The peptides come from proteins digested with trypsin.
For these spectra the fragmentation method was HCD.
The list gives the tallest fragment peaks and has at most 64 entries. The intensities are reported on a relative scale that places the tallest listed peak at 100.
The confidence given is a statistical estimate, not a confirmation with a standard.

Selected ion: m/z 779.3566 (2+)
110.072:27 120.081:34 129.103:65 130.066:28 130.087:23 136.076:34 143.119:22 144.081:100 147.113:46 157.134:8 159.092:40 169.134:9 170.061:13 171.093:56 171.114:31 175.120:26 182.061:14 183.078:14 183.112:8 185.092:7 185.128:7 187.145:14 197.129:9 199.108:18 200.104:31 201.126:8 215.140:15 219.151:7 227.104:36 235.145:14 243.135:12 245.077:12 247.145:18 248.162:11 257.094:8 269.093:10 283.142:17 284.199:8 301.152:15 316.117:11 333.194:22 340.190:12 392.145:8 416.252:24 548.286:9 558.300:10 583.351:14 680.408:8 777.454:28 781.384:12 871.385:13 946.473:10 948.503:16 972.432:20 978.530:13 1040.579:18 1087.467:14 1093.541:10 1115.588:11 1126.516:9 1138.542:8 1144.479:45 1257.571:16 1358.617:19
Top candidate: AQTLGDTSAMEFMR (secure, 99%)
Formula: C64H104N18O23S2
Precursor mass error: +1.5 ppm
Backbone bonds with an ion: 7 of 13
Stretches of unproven order: A1-Q2, S8-M13
Matched peaks:
  175.120 y1 +R
  871.385 y7
  972.432 y8 +T
  1087.467 y9 +D
  1144.479 y10 +G
  1257.571 y11 +L
  1358.617 y12 +T
  200.104 b2 +AQ
  301.152 b3 +T
  183.078 b2-NH3
  283.142 b3-H2O
  120.081 F immonium